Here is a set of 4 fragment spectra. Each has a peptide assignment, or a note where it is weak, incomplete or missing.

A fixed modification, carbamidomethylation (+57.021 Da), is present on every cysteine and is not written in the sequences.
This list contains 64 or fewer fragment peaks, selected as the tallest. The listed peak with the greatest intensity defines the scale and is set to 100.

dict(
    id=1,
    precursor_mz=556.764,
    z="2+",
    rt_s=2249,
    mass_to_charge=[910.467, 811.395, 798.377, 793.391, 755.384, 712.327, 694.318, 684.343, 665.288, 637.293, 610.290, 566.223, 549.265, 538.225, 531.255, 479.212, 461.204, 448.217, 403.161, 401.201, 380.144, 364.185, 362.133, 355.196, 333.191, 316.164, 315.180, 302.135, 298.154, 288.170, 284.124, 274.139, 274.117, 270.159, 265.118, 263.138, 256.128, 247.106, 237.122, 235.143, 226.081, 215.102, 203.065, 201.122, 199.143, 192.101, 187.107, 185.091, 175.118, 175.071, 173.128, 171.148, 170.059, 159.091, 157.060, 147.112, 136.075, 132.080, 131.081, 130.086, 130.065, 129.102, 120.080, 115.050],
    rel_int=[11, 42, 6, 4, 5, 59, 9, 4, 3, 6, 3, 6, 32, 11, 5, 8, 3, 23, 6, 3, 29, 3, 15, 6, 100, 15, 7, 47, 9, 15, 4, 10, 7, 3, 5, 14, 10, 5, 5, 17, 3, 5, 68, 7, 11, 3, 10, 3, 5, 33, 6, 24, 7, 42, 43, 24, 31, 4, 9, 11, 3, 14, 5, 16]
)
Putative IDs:
1) SDVVYTDWK	0.99
Intensity explained: 79%
Bond coverage: 7 of 8
Protein's organism: Homo sapiens
Measured neutral mass: 1111.513 Da
Residues the ladder does not order: S1-D2
Assigned peaks:
y1-H2O 129.102
y1-NH3 130.086
Imm-Y 136.075
y1 147.112
Imm-W 159.091
VV-CO internal 171.148
a2 175.071
DV-CO internal 187.107
VV internal 199.143
b2 203.065
DV internal 215.102
VY-CO internal 235.143
YT-CO internal 237.122
YT-H2O internal 247.106
VY internal 263.138
YT internal 265.118
a3 274.139
b3-H2O 284.124
b3 302.135
y2-H2O 315.180
y2-NH3 316.164
y2 333.191
YTD-H2O internal 362.133
VYT internal 364.185
YTD internal 380.144
b4 401.201
TDW internal 403.161
y3 448.217
VYTD internal 479.212
y4-H2O 531.255
y4 549.265
YTDW internal 566.223
y5-H2O 694.318
y5 712.327
y6-H2O 793.391
y6 811.395
y7 910.467

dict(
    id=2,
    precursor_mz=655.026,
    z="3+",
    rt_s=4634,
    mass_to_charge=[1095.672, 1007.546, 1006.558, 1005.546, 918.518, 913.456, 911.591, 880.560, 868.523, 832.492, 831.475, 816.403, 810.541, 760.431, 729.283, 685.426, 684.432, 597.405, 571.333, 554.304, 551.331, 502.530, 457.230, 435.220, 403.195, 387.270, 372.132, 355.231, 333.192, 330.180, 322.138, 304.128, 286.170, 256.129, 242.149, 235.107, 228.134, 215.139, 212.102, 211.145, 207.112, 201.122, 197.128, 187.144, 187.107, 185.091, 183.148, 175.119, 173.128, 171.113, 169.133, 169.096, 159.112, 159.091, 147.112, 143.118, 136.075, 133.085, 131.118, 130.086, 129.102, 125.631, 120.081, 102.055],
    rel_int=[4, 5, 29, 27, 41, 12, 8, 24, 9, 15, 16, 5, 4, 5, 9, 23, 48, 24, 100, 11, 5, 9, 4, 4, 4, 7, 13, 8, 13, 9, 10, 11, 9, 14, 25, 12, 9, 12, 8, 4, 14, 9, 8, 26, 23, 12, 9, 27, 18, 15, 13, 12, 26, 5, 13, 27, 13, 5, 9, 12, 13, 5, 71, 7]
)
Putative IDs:
1) LQLPNCIEDPVSPIVLR	0.90
Intensity explained: 18%
Bond coverage: 7 of 16
Protein's organism: Homo sapiens
Measured neutral mass: 1962.056 Da
Residues the ladder does not order: L1-Q2, P4-D9, P10-V11, P13-I14, V15-L16
Assigned peaks:
Imm-E 102.055
y1 175.119
b2 242.149
b3 355.231
y3 387.270
y10-NH3++ 554.304
y5 597.405
y6 684.432
y8 880.560

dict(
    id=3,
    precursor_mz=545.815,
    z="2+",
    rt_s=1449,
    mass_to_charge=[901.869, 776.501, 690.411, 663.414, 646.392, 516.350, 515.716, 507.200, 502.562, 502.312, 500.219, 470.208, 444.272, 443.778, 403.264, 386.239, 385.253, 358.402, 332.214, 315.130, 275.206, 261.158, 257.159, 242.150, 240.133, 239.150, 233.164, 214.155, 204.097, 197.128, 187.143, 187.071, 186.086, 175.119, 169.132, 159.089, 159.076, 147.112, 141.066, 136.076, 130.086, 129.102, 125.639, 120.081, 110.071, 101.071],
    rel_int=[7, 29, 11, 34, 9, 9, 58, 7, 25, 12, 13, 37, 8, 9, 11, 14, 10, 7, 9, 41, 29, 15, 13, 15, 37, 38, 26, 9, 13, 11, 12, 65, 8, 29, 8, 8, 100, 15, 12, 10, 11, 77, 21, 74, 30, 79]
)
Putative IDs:
1) DAQIFIQKK	0.70
2) DAQLFIQKK	0.30
The sequence fits with Ile and with Leu.
Measured neutral mass: 1089.615 Da
Assigned peaks (top candidate):
Imm-Q 101.071
Imm-F 120.081
y1-H2O 129.102
y1-NH3 130.086
y1 147.112
a2 159.076
b2 187.071
QI-CO internal 214.155
IF-CO internal 233.164
QI internal 242.150
QK internal 257.159
IF internal 261.158
y2 275.206
b3 315.130
y5++ 332.214
y3-H2O 385.253
y3-NH3 386.239
y3 403.264
y7-NH3++ 444.272
y4 516.350
y5-NH3 646.392
y5 663.414
y6 776.501

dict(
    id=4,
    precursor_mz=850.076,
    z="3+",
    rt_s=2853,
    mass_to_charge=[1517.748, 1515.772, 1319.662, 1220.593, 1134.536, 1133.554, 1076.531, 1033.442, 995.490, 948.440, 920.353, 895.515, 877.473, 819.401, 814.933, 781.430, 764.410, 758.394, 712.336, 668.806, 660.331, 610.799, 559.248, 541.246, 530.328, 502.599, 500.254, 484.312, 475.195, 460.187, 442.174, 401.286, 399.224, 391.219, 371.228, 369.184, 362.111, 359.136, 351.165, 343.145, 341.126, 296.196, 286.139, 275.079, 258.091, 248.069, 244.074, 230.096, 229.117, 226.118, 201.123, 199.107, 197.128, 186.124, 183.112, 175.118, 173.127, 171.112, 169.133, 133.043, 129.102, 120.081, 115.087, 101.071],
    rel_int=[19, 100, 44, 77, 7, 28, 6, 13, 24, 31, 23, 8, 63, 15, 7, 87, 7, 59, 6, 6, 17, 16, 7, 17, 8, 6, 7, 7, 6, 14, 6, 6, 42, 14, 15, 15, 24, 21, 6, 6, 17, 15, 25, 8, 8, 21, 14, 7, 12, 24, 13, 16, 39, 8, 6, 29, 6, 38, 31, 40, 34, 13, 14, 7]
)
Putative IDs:
1) TPCTVSCNIPVVSGKECEEIIR	0.99
Intensity explained: 65%
Bond coverage: 15 of 21
Protein's organism: Homo sapiens
Measured neutral mass: 2547.206 Da
Residues the ladder does not order: T1-P2, S6-N8, P10-V11, C17-E18
Assigned peaks:
Imm-C(cam) 133.043
PV-CO internal 169.133
a2 171.112
TV-CO internal 173.127
y1 175.118
TV-H2O internal 183.112
GK internal 186.124
PV internal 197.128
b2 199.107
TV internal 201.123
PC-CO internal 230.096
SC internal 248.069
PC internal 258.091
CN internal 275.079
PVV internal 296.196
b3-H2O 341.126
b3 359.136
SCN internal 362.111
y3 401.286
b4-H2O 442.174
b4 460.187
SCNI internal 475.195
y4 530.328
b5-H2O 541.246
b5 559.248
y10++ 610.799
y11++ 660.331
y13++ 758.394
y14++ 814.933
y6 819.401
b8 920.353
y7 948.440
y17++ 995.490
b9 1033.442
y8 1076.531
y9 1133.554
y10 1220.593
y11 1319.662
y13 1515.772

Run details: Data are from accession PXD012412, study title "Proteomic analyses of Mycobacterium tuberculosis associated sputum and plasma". The study covers Mycobacterium tuberculosis and Homo sapiens. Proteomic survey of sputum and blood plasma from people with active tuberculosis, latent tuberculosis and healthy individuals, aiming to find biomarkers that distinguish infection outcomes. Proteins were digested with trypsin. Spectra from Q Exactive, fragmentation method HCD.